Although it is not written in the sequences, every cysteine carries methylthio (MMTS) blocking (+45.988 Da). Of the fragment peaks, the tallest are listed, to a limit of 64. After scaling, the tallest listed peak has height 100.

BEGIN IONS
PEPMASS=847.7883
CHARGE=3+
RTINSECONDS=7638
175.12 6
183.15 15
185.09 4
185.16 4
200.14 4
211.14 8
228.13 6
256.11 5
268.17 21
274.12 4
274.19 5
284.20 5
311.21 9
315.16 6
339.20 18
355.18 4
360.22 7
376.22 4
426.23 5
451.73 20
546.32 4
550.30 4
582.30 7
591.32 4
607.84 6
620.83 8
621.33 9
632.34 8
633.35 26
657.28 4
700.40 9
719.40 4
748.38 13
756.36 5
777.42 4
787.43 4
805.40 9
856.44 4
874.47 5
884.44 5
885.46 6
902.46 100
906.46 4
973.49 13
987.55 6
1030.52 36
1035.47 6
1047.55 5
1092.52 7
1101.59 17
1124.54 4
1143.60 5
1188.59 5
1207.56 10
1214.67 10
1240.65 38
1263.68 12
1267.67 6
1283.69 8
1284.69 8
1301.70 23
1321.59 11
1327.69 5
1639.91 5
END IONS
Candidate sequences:
* KNSISGLSSLNLSPLGAPGN[+0.9840]SSVNVK [very high]
Molecular formula: C108H185N31O39
Calculated mass: 2540.3446 Da
Error: -0.6 ppm
Intensity explained: 75%
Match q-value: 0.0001
Taxon: Saccharomyces cerevisiae
Labelled peaks: 183.15 int. PL-CO | 185.09 int. SP | 200.14 int. LN-CO | 211.14 int. PL | 228.13 int. LN | 268.17 int. PLG | 315.16 int. NSI | 339.20 int. PLGA | 360.22 y3 | 426.23 b4-NH3 | 451.73 y9++ | 546.32 y5 | 607.84 b12++ | 620.83 y13++ | 621.33 y13++ isotope | 633.35 y6 | 700.40 b7 | 748.38 y7 | 787.43 b8 | 805.40 y8 | 856.44 b9-H2O | 874.47 b9 | 884.44 y9-H2O | 902.46 y9 | 973.49 y10 | 987.55 b10 | 1030.52 y11 | 1101.59 b11 | 1143.60 y12 | 1214.67 b12 | 1240.65 y13 | 1283.69 b13-H2O | 1284.69 b13-H2O isotope | 1301.70 b13 | 1327.69 y14 | 1639.91 b17

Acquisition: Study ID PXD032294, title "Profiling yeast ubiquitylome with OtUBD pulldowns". The sample is from Saccharomyces cerevisiae. Sample conditions: material: whole cell lysate, affinity pulldown eluate; medium: YPD; time: mid-exponential phase. Peptides were produced with trypsin as the protease. The spectra were recorded on Q Exactive.